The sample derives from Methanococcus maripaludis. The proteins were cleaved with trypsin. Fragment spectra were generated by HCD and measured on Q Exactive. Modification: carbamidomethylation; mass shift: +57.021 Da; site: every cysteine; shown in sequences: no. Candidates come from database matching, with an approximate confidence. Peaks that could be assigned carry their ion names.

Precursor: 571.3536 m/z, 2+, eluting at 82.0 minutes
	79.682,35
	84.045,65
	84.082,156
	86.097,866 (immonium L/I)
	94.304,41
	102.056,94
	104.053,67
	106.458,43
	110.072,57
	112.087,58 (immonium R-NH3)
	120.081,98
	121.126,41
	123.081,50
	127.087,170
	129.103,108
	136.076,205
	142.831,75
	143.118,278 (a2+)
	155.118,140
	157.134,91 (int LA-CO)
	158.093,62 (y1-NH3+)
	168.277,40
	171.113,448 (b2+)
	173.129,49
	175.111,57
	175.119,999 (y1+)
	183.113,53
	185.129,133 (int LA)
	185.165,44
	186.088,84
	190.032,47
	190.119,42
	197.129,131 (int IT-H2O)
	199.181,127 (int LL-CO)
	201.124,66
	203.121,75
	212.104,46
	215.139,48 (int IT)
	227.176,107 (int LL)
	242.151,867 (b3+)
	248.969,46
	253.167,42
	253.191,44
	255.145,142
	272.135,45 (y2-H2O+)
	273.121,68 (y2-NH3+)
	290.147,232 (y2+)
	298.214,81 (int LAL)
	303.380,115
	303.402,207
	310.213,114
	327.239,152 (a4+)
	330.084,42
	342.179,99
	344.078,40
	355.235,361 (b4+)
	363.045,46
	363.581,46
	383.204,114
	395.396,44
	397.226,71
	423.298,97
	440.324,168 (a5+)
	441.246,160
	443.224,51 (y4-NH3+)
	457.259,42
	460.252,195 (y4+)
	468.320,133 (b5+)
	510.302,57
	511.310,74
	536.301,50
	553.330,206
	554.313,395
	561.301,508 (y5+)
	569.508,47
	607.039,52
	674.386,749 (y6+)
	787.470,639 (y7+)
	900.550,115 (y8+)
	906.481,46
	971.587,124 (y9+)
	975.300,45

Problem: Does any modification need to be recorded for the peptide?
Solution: No, nothing to report.

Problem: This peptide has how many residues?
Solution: Residues: 11.

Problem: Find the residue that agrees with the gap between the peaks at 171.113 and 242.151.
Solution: The spacing of 71.038 matches alanine (A), whose residue mass is 71.037.

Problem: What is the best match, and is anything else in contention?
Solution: GLALLITGIDR (99%)

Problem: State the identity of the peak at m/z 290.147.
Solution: At m/z 290.147 the ion is y2+, which denotes the last 2 residues (DR), charge 1+.

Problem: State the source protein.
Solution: Proteasome subunit alpha (psmA, Q6M0L9), residues 135 to 145.

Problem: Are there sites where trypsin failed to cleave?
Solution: Missed cleavages: none.